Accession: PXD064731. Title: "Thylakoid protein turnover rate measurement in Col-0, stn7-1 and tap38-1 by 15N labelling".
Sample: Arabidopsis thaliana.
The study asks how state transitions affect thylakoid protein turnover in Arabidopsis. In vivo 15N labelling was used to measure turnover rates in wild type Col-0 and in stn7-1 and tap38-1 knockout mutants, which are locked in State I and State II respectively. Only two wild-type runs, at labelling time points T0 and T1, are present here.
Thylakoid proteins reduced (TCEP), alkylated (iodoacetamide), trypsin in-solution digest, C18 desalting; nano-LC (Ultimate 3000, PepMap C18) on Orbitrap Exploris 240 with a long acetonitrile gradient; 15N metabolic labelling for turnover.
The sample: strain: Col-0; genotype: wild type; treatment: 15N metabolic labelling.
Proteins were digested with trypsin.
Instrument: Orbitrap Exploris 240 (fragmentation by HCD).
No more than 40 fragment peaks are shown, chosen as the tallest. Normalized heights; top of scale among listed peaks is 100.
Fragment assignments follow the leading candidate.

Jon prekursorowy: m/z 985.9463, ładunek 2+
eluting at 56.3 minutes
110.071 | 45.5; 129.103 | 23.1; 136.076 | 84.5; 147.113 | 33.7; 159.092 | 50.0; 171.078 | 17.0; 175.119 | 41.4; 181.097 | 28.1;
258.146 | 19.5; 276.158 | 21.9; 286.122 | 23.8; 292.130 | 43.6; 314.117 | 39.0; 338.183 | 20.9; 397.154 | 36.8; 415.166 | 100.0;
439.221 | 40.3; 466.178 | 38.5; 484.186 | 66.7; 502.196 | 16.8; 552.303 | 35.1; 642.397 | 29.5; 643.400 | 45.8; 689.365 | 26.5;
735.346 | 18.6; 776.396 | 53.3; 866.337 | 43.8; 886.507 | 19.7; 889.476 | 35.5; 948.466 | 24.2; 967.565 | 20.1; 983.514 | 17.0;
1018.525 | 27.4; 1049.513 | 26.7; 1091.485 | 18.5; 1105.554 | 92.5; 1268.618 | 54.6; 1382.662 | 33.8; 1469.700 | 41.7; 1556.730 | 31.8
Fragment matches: y1 = 147.113, y2 = 276.158, y3 = 439.221, y4 = 552.303, y5 = 689.365, y6 = 776.396, y7 = 889.476, y8 = 1018.525, y9 = 1105.554, y10 = 1268.618, y11 = 1382.662, y12 = 1469.700, y12++ = 735.346, y13 = 1556.730, b3 = 314.117, b4 = 415.166, b5 = 502.196, b8 = 866.337, y1-H2O = 129.103, y2-H2O = 258.146, b4-H2O = 397.154, b5-H2O = 484.186, a3 = 286.122, LSH internal = 338.183, H immonium = 110.071, Y immonium = 136.076
Sequence: C(pyrocam)GLTSSNYSELSHLYEK
Certainty: 0.70